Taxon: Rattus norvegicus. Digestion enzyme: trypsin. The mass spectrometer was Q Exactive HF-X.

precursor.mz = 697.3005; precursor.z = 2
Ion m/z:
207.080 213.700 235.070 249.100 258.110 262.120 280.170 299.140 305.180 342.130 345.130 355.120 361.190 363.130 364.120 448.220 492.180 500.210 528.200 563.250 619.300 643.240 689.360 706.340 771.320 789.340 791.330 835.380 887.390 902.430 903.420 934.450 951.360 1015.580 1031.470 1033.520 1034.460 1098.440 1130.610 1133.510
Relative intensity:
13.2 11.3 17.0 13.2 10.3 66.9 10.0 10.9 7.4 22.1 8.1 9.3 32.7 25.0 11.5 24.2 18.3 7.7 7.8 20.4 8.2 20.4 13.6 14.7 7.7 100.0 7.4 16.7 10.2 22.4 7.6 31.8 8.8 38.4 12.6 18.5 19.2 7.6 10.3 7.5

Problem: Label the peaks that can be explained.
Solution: 448.220 is y3 +WDK, 563.250 is y4 +D, 789.340 is y6 +PE, 902.430 is y7 +L, 1031.470 is y8 +E, 235.070 is b2 +M[Oxidation]S, 363.130 is b3 +Q, 492.180 is b4 +E, 771.320 is y6-18, 207.080 is a2, 342.130 is internal PED, 643.240 is internal PEDWD

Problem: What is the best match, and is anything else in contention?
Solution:
  M[Oxidation]SQELPEDWDK | 99%